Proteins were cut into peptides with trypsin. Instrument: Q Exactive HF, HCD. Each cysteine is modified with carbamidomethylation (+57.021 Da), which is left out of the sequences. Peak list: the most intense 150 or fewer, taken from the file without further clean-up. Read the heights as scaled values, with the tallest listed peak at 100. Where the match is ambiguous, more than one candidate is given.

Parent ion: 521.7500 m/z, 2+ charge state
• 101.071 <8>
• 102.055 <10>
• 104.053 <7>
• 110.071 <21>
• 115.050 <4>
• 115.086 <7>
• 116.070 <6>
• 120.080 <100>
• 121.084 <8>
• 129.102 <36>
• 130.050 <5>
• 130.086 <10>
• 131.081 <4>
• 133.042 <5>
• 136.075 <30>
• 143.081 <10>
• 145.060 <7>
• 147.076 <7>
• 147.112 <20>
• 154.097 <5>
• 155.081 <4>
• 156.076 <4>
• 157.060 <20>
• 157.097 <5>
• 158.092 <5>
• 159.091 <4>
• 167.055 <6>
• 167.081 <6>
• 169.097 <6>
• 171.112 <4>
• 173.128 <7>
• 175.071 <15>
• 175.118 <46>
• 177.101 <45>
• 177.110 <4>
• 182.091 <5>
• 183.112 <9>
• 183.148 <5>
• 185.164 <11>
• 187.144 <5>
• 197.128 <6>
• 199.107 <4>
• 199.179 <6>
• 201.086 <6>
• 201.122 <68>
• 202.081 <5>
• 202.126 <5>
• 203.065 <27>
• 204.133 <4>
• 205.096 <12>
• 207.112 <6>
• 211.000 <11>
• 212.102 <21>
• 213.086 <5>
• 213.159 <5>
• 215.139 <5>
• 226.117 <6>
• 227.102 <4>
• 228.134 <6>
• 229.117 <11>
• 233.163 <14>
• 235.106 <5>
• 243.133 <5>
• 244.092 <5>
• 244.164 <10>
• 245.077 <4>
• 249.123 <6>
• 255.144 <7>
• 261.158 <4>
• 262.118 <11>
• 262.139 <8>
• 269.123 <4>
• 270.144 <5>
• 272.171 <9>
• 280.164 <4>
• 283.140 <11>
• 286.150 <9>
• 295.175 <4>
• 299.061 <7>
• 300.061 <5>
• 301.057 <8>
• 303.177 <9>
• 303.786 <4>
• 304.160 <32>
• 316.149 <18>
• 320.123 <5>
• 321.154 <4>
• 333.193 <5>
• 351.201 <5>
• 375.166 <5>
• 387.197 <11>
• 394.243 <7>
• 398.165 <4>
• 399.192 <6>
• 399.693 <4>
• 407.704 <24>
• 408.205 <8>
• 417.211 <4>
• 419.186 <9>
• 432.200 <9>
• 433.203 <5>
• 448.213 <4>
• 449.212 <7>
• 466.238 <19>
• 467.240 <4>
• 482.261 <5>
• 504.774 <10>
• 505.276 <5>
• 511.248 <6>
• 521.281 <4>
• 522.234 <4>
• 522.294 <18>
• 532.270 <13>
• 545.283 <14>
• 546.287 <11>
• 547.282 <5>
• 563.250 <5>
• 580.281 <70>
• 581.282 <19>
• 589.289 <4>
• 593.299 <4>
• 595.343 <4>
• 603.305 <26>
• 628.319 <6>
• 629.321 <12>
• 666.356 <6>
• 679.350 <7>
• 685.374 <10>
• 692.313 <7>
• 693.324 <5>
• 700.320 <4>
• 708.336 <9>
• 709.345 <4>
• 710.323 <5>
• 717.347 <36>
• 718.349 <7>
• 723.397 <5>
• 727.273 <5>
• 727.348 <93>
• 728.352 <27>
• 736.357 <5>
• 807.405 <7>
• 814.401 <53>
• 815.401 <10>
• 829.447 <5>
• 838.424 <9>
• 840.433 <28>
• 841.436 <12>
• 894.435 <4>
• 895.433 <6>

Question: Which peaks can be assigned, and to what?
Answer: 101.071 (Q immonium), 120.080 (F immonium), 121.084 (F immonium iso1), 136.075 (Y immonium), 158.092 (y1-NH3), 175.071 (a2), 175.118 (y1), 203.065 (b2), 286.150 (y2-NH3), 303.177 (y2), 316.149 (b3), 449.212 (y3-NH3), 466.238 (y3), 467.240 (y3 iso1), 563.250 (y4-NH3), 580.281 (y4), 581.282 (y4 iso1), 710.323 (y5-NH3), 727.348 (y5), 728.352 (y5 iso1), 840.433 (y6), 841.436 (y6 iso1)

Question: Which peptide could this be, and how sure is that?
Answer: SDLFNYQR, probability 99%

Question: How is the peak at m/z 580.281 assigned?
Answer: What appears at m/z 580.281 is y4, namely the last 4 residues (NYQR), charge 1+.